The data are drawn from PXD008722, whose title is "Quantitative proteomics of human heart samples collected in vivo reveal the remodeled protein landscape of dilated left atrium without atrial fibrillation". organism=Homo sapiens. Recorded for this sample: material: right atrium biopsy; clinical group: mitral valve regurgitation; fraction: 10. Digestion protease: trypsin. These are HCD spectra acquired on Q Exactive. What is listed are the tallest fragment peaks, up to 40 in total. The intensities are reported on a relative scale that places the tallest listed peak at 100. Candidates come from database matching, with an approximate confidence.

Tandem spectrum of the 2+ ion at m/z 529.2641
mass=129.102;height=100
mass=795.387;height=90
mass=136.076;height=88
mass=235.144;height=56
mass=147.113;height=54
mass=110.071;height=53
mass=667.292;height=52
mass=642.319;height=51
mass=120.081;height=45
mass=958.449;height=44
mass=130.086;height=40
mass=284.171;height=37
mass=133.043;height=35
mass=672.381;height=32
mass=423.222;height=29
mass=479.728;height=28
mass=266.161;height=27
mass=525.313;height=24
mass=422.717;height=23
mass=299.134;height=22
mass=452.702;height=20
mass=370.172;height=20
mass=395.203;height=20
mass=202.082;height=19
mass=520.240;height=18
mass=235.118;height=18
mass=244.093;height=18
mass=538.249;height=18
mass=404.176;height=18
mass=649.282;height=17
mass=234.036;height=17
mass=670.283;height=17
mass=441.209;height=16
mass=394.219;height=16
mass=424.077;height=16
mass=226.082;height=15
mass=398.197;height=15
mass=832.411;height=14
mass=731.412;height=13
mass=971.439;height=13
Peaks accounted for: y1 +K 147.113, y3 +FE 423.222, y4 +D 538.249, y5 +E 667.292, y6 +K 795.387, y6++ 398.197, y7 +Y 958.449, y7++ 479.728, y1-H2O 129.102, y1-NH3 130.086, y4-H2O 520.240, y5-H2O 649.282, a2 235.144, immonium F 120.081, immonium Y 136.076
Top hit: VYKEDFEK
Probability: 99%
Chemical formula: C49H72N10O16 | Calculated mass: 1056.5128 Da | Precursor error: +0.8 ppm | Backbone bonds with an ion: 6 of 7 | Protein's organism: Homo sapiens | Measured neutral mass: 1056.514 Da | Residues the ladder does not order: F6-E7